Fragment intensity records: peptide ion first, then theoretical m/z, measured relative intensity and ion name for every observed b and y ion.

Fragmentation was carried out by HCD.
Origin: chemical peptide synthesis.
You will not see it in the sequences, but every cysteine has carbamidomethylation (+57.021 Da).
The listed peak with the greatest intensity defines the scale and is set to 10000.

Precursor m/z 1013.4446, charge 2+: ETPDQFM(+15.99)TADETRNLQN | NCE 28
231.0975  300 (b2) | 261.1194  1300 (y2) | 374.2034  300 (y3) | 571.2358  400 (b5) | 644.3475  700 (y5) | 654.7961  100 (y11++)
718.3043  700 (b6) | 745.3951  1100 (y6) | 792.3596  400 (y13++) | 865.3397  400 (b7) | 874.4377  1100 (y7) | 883.3885  300 (b15++)
898.3994  10000 (y15++) | 947.4178  500 (b16++) | 948.9233  300 (y16++) | 989.4647  1801 (y8) | 1037.4244  200 (b9) | 1060.5018  1400 (y9)
1152.4514  100 (b10) | 1161.5494  1899 (y10) | 1308.5848  1400 (y11) | 1455.6533  900 (y12) | 1583.7118  100 (y13) | 1698.7388  100 (y14)
1765.7698  200 (b15)

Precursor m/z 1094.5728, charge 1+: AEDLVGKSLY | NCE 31
182.0812  300 (y1) | 201.0870  1100 (b2) | 295.1652  400 (y2) | 316.1139  10000 (b3) | 382.1973  300 (y3) | 429.1980  6099 (b4)
510.2922  1600 (y4) | 528.2664  2000 (b5) | 567.3137  3501 (y5) | 585.2878  800 (b6) | 666.3821  800 (y6) | 713.3828  600 (b7)
779.4662  300 (y7) | 800.4149  3401 (b8) | 913.4989  1000 (b9)

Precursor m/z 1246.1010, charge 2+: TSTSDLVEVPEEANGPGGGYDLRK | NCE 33
303.2139  400 (y2) | 416.2980  3501 (y3) | 492.1936  1200 (b5) | 605.2777  700 (b6) | 704.3461  800 (b7) | 780.3761  1000 (y15++)
833.3887  1100 (b8) | 932.4571  400 (b9) | 962.5054  600 (y9) | 1019.5269  1000 (y10) | 1133.5698  700 (y11) | 1204.6069  900 (y12)
1333.6495  700 (y13) | 1462.6921  500 (y14) | 1559.7449  10000 (y15) | 1658.8132  900 (y16) | 1787.8558  1200 (y17)

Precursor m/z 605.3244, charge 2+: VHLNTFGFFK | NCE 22
147.1128  700 (y1) | 237.1346  9502 (b2) | 294.1812  700 (y2) | 350.2187  2900 (b3) | 441.2496  200 (y3) | 464.2616  400 (b4)
498.2711  400 (y4) | 555.7902  8799 (y9++) | 565.3093  200 (b5) | 645.3395  500 (y5) | 712.3777  200 (b6) | 746.3872  600 (y6)
769.3992  200 (b7) | 860.4301  3201 (y7) | 916.4676  700 (b8) | 973.5142  10000 (y8) | 1063.5360  600 (b9) | 1110.5731  100 (y9)

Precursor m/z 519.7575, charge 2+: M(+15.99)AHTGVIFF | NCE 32
166.0863  9302 (y1) | 307.1418  200 (b6++) | 313.1547  6499 (y2) | 356.1387  1400 (b3) | 457.1864  1100 (b4) | 514.2078  1600 (b5)
613.2762  10000 (b6) | 726.3604  9702 (b7) | 873.4287  1500 (b8)

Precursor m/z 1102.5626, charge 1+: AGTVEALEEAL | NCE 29
132.1019  337 (y1) | 203.1390  337 (y2) | 230.1135  1349 (b3) | 329.1819  1573 (b4) | 332.1816  787 (y3) | 458.2245  4944 (b5)
461.2242  674 (y4) | 529.2617  10000 (b6) | 574.3083  899 (y5) | 642.3457  7305 (b7) | 645.3454  787 (y6) | 771.3883  6406 (b8)
774.3880  450 (y7) | 900.4309  5620 (b9) | 971.4680  3372 (b10)

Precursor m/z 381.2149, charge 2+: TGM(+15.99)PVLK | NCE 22
147.1128  2000 (y1) | 159.0764  2800 (b2) | 260.1969  1600 (y2) | 302.1804  1300 (y5++) | 306.1118  1500 (b3) | 330.6911  800 (y6++)
359.2653  300 (y3) | 456.3181  10000 (y4) | 502.2330  800 (b5) | 603.3535  4199 (y5) | 615.3171  600 (b6) | 660.3749  6001 (y6)

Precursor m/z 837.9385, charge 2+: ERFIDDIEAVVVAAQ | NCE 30
147.0764  10000 (y1) | 218.1135  7100 (y2) | 286.1510  200 (b2) | 289.1506  2900 (y3) | 388.2191  1801 (y4) | 445.2243  400 (b7++)
487.2875  700 (y5) | 509.7456  2900 (b8++) | 545.2642  8599 (b9++) | 594.7984  7598 (b10++) | 644.3326  3701 (b11++) | 661.3304  1100 (b5)
693.8668  700 (b12++) | 776.3574  1899 (b6) | 889.4414  900 (b7) | 1018.4840  2000 (b8) | 1089.5211  5498 (b9) | 1188.5895  6499 (b10)
1287.6580  4700 (b11) | 1386.7263  2400 (b12) | 1457.7634  2000 (b13) | 1528.8005  1100 (b14)